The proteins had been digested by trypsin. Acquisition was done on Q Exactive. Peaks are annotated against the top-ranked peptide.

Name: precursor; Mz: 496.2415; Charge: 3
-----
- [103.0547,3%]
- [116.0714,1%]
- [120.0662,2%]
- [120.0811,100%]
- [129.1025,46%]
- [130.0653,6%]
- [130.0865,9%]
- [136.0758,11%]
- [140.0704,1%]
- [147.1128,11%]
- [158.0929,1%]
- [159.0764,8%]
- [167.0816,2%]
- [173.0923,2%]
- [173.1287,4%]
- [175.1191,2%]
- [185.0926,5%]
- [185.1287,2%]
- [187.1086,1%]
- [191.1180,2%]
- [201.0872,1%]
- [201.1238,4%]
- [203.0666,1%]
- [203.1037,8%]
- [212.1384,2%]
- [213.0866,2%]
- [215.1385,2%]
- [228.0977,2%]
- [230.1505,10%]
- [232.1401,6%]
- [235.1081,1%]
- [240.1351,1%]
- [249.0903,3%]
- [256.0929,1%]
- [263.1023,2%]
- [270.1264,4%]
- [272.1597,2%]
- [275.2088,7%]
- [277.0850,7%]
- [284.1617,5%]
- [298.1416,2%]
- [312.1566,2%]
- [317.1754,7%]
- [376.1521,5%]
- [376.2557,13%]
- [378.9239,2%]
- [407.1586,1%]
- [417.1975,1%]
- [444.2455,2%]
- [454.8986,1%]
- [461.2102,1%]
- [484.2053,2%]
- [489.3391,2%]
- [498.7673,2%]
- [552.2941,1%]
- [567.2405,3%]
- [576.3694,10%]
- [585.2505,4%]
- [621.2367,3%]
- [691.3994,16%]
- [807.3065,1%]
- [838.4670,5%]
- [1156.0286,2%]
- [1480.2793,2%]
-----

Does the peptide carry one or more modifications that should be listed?
Yes. Mods: oxidation on M1.

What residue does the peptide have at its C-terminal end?
Lysine [K].

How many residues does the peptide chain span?
13 residues in total.

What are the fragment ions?
y1 = 147.1128, y2 = 275.2088, y3 = 376.2557, y4 = 489.3391, y5 = 576.3694, y6 = 691.3994, y7 = 838.4670, y9++ = 498.7673, b2 = 277.0850, b3 = 376.1521, y1-H2O = 129.1025, y1-NH3 = 130.0865, b2-CH4SO = 213.0866, b3-CH4SO = 312.1566, b5-CH4SO = 484.2053, b6-CH4SO = 585.2505, a2 = 249.0903, internal-GT = 159.0764, internal-SL-CO = 173.1287, internal-SL = 201.1238, internal-DS = 203.0666, internal-TK-H2O = 212.1384, internal-LT = 215.1385, internal-TK = 230.1505, internal-FD-CO = 235.1081, internal-FD = 263.1023, internal-DSLT = 417.1975, Imm-F = 120.0811

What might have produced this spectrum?
M[Oxidation]EVDGTFDSLTKK - 0.99

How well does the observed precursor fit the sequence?
Since the calculated m/z is 496.2413, the error works out to +0.4 ppm.

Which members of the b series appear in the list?
b2 and b3.